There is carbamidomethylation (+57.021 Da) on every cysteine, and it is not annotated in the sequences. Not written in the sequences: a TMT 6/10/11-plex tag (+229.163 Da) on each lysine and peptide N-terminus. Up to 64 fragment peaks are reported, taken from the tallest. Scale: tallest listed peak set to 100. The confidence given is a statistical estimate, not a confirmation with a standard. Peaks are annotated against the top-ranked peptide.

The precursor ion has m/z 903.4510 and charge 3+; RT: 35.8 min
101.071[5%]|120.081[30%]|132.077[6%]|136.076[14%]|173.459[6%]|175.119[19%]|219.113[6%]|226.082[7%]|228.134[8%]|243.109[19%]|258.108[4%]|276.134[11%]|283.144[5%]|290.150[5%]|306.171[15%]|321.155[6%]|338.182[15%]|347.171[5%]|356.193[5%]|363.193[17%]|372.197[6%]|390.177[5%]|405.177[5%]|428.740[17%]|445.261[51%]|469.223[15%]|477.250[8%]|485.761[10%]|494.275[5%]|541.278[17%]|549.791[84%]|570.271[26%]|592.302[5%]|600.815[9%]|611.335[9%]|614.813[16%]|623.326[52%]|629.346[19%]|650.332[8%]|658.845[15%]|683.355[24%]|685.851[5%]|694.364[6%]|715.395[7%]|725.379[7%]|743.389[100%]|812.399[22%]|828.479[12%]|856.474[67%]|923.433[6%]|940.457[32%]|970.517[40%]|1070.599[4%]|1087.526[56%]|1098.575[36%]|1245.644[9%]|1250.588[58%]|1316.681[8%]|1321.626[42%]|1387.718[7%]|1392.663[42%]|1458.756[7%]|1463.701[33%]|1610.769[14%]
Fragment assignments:
175.119  y1+ +R
338.182  y2+ +Y
469.223  y3+ +M
570.271  y4+ +T
683.355  y5+ +L
812.399  y6+ +E
940.457  y7+ +Q
1087.526  y8+ +F
1250.588  y9+ +Y
1321.626  y10+ +A
1392.663  y11+ +A
1463.701  y12+ +A
1610.769  y13+ +F
445.261  b2+ +TN
629.346  b4+ +PS
743.389  b5+ +N
856.474  b6+ +I
970.517  b7+ +N
1098.575  b8+ +Q
1245.644  b9+ +F
1316.681  b10+ +A
1387.718  b11+ +A
1458.756  b12+ +A
321.155  y2-NH3+
923.433  y7-NH3+
611.335  b4-H2O+
725.379  b5-H2O+
715.395  a5+
828.479  a6+
219.113  FA internal
228.134  NI internal
243.109  NQ internal
258.108  QE internal
276.134  QF internal
290.150  FAA internal
347.171  QFA internal
356.193  INQ internal
390.177  NQF internal
405.177  FQE internal
101.071  imm Q
120.081  imm F
136.076  imm Y
Hits:
* TNPSNINQFAAAYFQELTMYR 99%
Modifications: only the fixed ones
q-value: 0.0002
Protein: Calcium-binding tyrosine phosphorylation-regulated protein (CABYR, O75952)
Protein positions: 28-48
Neutral mass: 2707.331 Da

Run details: The sample was prepared from Homo sapiens. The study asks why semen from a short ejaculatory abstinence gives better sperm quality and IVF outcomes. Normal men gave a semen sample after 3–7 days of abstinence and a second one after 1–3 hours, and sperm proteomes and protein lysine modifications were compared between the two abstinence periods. Sample conditions: material: sperm from semen; clinical group: normal. Proteins were digested with trypsin. The fragmentation method was HCD, and the measurements were made on Orbitrap Fusion.